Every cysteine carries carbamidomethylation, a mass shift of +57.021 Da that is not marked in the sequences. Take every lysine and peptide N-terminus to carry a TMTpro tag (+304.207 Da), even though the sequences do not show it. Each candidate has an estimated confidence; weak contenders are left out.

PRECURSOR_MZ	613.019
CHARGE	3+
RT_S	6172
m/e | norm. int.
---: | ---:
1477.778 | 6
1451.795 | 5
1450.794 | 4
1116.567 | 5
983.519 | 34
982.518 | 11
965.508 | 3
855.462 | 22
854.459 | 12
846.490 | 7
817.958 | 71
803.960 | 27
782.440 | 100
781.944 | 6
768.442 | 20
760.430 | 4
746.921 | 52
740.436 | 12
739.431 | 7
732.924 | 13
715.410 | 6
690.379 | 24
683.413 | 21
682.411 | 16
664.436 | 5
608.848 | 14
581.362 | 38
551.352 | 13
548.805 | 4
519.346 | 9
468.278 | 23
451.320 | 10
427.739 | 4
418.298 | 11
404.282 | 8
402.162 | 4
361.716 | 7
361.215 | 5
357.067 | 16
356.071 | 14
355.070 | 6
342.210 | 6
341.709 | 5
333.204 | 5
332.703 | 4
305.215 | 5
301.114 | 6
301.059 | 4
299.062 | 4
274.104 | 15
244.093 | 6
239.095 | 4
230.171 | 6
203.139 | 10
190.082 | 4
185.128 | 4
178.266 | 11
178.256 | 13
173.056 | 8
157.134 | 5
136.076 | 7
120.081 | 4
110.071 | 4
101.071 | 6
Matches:
1. LTPTEVRDYLAAIA - 99%
Mods: only the fixed ones | Molecular formula: C77[13C]7H138N18[15N]2O25 | Intensity explained: 38% | Cleavages seen: 8 of 13 | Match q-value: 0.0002
Fragment annotation:
136.076	Y immonium
185.128	y2-H2O
203.139	y2
305.215	intact tag
418.298	b1
519.346	b2
608.848	b8^2+
690.379	b9^2+
746.921	b10^2+
782.440	b11^2+
817.958	b12^2+
846.490	b5

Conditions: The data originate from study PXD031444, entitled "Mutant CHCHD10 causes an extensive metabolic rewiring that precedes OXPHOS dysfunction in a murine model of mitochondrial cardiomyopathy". The sample was prepared from Mus musculus. Sample conditions: material: heart. Protein digestion was performed with trypsin. The spectra come from Orbitrap Fusion Lumos, and fragmentation was by HCD.